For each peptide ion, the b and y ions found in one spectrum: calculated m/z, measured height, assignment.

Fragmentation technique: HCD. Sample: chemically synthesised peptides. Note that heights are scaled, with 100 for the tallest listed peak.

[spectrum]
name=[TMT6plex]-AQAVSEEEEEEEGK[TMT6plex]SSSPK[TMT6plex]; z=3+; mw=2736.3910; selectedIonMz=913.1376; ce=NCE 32
473.328:100 y2
574.856:89 y7(2+)
599.371:67 b4
500.303:56 b3
429.266:55 b2
1070.021:55 y15(2+)
301.207:52 b1
1119.555:46 y16(2+)
734.425:45 y5
639.377:40 y8(2+)
703.898:36 y9(2+)
1002.494:35 b14(2+)
768.419:32 y10(2+)
1133.042:30 b17(2+)
815.446:27 b6
897.462:27 y12(2+)
1155.073:27 y17(2+)
560.361:26 y3
647.393:26 y4
832.941:24 y11(2+)
944.489:24 b7
961.983:23 y13(2+)
376.276:20 y1
686.403:20 b5
1073.531:19 b8
1219.103:19 y18(2+)
1202.574:17 b9
546.345:15 y6(2+)
1331.616:15 b10
1089.526:14 b16(2+)
1460.659:14 b11
1046.010:13 b15(2+)
1589.702:12 b12
1026.505:11 y14(2+)
1148.704:11 y7

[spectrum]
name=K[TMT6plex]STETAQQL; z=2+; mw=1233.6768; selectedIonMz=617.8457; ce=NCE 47
675.387:100 b4
445.297:66 b2
546.345:56 b3
132.102:51 y1
776.435:49 b5
847.472:21 b6
260.160:14 y2
975.531:12 b7

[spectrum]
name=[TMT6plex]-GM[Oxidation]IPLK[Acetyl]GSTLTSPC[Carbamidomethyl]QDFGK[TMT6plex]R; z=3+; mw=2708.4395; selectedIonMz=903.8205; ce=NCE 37
368.737:100 y4(2+)
736.467:79 y4
1236.636:74 y8
547.311:70 b3
434.227:63 b2
618.821:61 y8(2+)
1082.075:51 y17(2+)
175.119:42 y1
1323.668:35 y9
1424.715:32 y10
891.954:30 y14(2+)
757.448:29 b5
712.861:27 y10(2+)
287.192:26 b1
662.337:26 y9(2+)
464.280:21 b6(2+)
851.494:15 y5
589.398:14 y3
819.927:14 y12(2+)
927.553:14 b6
984.575:14 b7
769.403:13 y11(2+)
490.280:11 y6(2+)
492.791:11 b7(2+)
1139.583:11 y7
426.250:8 y5(2+)

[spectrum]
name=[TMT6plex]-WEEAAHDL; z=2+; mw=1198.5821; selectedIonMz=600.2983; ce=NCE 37
816.409:100 b5
745.372:82 b4
674.335:45 b3
534.751:25 b7(2+)
384.188:22 y3
545.292:16 b2
477.238:11 b6(2+)
416.250:9 b1
455.225:5 y4
247.129:4 y2
132.102:3 y1

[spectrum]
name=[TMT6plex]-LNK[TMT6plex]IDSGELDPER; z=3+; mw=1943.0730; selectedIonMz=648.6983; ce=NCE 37
401.214:100 y3
772.440:61 b10(2+)
521.837:35 b5(2+)
175.119:31 y1
658.385:15 b8(2+)
902.421:6 y8
407.781:5 b3(2+)
343.254:4 b1
714.927:4 b9(2+)
464.323:3 b4(2+)
565.353:3 b6(2+)
593.863:3 b7(2+)
457.297:2 b2
629.325:2 y5
801.420:2 y12(2+)
1017.448:1 y9

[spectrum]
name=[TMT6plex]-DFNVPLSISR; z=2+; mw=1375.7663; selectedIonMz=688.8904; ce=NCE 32
705.377:100 b4
606.308:57 b3
672.404:56 y6
345.197:47 b1
175.119:44 y1
1032.584:34 y9
1002.546:16 b7
492.266:15 b2
885.515:14 y8
915.514:14 b6
771.472:12 y7
1202.662:10 b9
262.151:8 y2
462.267:6 y4
1115.630:5 b8
375.235:4 y3
802.430:4 b5
575.351:2 y5

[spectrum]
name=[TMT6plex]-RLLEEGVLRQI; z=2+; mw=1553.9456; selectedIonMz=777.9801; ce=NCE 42
386.271:100 b1
464.277:99 b6(2+)
685.436:95 y6
648.404:92 b9(2+)
927.546:78 b6
513.811:75 b7(2+)
1056.605:68 y9
1169.689:66 y10
741.482:57 b4
814.478:51 y7
943.521:48 y8
1026.615:48 b7
1139.699:48 b8
570.353:47 b8(2+)
870.525:38 b5
712.433:35 b10(2+)
416.262:30 y3
435.766:29 b5(2+)
260.160:18 y2
132.102:16 y1
529.346:16 y4
499.355:12 b2

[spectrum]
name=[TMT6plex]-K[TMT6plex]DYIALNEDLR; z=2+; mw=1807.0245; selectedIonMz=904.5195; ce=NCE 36
288.203:100 y2
702.455:24 b2
760.922:19 b9(2+)
1106.584:19 y9
175.119:17 y1
525.323:11 b5(2+)
1520.836:10 b9
587.428:9 b1
978.602:8 b4
865.518:7 b3
1049.640:7 b5
403.230:5 y3
581.865:5 b6(2+)
638.887:5 b7(2+)
817.464:4 b10(2+)
1162.724:4 b6
830.437:3 y7
1221.611:3 y10
532.273:2 y4
646.315:2 y5
759.400:2 y6
943.521:2 y8
1276.767:2 b7

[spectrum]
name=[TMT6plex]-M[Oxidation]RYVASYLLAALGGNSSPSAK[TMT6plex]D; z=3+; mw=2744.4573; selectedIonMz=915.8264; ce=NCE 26
742.910:100 b11(2+)
799.452:55 b12(2+)
707.392:51 b10(2+)
746.425:51 y5
1148.574:45 y10
827.963:33 b13(2+)
671.873:24 b9(2+)
1000.527:24 b17(2+)
957.011:22 b16(2+)
833.457:20 y6
913.495:20 b15(2+)
920.489:18 y7
856.474:16 b14(2+)
1091.553:16 y9
373.716:12 y5(2+)
615.331:12 b8(2+)
1261.659:12 y11
1034.532:8 y8
1092.570:8 b19(2+)
491.303:6 y2
631.333:6 y11(2+)
1332.696:6 y12
417.232:4 y6(2+)
574.791:4 y10(2+)
649.372:4 y4
666.852:4 y12(2+)
1342.739:4 b9
1403.733:4 y13
1484.813:4 b11
558.789:2 b7(2+)
562.340:2 y3
702.370:2 y13(2+)
1229.655:2 b8
1413.776:2 b10
1597.897:2 b12

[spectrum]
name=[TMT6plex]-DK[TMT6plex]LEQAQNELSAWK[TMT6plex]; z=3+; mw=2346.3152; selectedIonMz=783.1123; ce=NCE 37
720.424:100 y4
757.914:100 b9(2+)
693.393:77 b8(2+)
636.372:73 b7(2+)
536.824:71 b5(2+)
562.355:71 y2
376.276:61 y1
572.342:54 b6(2+)
633.392:51 y3
472.794:49 b4(2+)
833.508:44 y5
814.456:25 b10(2+)
1076.594:23 y7
944.582:22 b4
345.197:19 b1
962.551:18 y6
1072.640:17 b5
1143.677:14 b6
857.972:13 b11(2+)
702.455:9 b2
351.731:8 b2(2+)
408.273:7 b3(2+)
815.539:7 b3
1271.736:7 b7
1002.070:6 y13(2+)
1275.689:6 y9
893.491:5 b12(2+)
986.531:5 b13(2+)
1204.652:5 y8
1514.822:4 b9
1385.779:3 b8
1403.748:2 y10
1532.791:2 y11
281.681:1 y2(2+)
1627.906:1 b10

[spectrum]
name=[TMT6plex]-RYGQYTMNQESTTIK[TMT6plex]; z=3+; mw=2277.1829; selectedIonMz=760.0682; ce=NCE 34
376.276:100 y1
489.360:38 y2
590.407:34 y3
622.308:28 b8(2+)
778.487:24 y5
499.766:17 b6(2+)
691.455:15 y4
1243.609:13 b8
686.337:12 b9(2+)
907.530:12 y6
565.287:11 b7(2+)
386.271:10 b1
449.243:10 b5(2+)
750.859:9 b10(2+)
734.415:8 b4
998.526:8 b6
606.356:7 b3
897.478:7 b5
367.711:6 b4(2+)
1129.566:6 b7
794.375:4 b11(2+)
303.682:3 b3(2+)
193.639:2 b1(2+)